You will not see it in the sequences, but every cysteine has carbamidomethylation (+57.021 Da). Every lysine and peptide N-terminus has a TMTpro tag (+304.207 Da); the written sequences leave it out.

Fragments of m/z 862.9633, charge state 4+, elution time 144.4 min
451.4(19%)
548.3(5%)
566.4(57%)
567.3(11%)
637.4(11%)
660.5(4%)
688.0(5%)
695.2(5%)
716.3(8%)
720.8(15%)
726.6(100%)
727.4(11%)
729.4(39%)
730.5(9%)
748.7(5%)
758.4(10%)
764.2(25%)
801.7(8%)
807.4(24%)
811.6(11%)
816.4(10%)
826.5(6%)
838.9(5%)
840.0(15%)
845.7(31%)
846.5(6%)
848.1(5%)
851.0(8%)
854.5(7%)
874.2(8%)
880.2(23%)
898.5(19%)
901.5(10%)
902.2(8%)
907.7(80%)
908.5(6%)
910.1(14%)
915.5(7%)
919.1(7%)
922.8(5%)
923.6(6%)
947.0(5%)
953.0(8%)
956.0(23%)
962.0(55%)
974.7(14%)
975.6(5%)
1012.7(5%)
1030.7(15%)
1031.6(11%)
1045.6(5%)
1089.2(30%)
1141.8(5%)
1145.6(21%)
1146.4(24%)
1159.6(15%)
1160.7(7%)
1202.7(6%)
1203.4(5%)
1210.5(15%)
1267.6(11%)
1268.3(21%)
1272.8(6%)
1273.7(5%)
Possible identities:
1. VQALEEANNDLENKIQ[Deamidated]DWYDK (prob. 0.75)
2. VQALEEANNDLEN[Deamidated]KIQDWYDK (prob. 0.15)
The site of the modification is ambiguous.
From protein: Keratin, type I cytoskeletal 9 (KRT9, P35527)
Location: 171-191
Species: Homo sapiens
Identified fragments for the leading candidate: y2 at 566.4; y3 at 729.4; b5 at 845.7; y13²⁺ or b15²⁺ at 1145.6; y1 at 451.4; b16²⁺ at 1210.5; y6 or b8 at 1159.6; y9²⁺ at 910.1; y10²⁺ or b6 at 974.7; b17²⁺ at 1267.6; y2 iso1 at 567.3; y3 iso1 at 730.5; y4 at 915.5; y14²⁺ at 1202.7; y7 at 1272.8; b7 at 1045.6; y2-H2O at 548.3

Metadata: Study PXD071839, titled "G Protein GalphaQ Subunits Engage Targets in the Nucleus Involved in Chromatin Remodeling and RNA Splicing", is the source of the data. The biological material was derived from Homo sapiens. Proximity labeling screen to identify signaling partners of the G protein alpha subunit Galphaq in HEK293A cells using TurboID fused to wild-type or constitutively active (Q209L) Galphaq, with a plasma membrane-targeted TurboID-CaaX as a non-specific control, each in triplicate. Biotinylated proteins were captured by streptavidin and quantified by TMT10plex multiplexed LC-MS/MS. Conditions of this sample: strain: HEK293A; material: cells; extract: streptavidin pulldown of biotinylated proteins; multiplexed conditions: Galphaq(Q209L)-TurboID, Galphaq(wild type)-TurboID, TurboID-CaaX control. Proteolysis: trypsin. Instrument used: Orbitrap Fusion. Fragmentation used: CID. The fragment scans are low resolution (about ±0.5 m/z).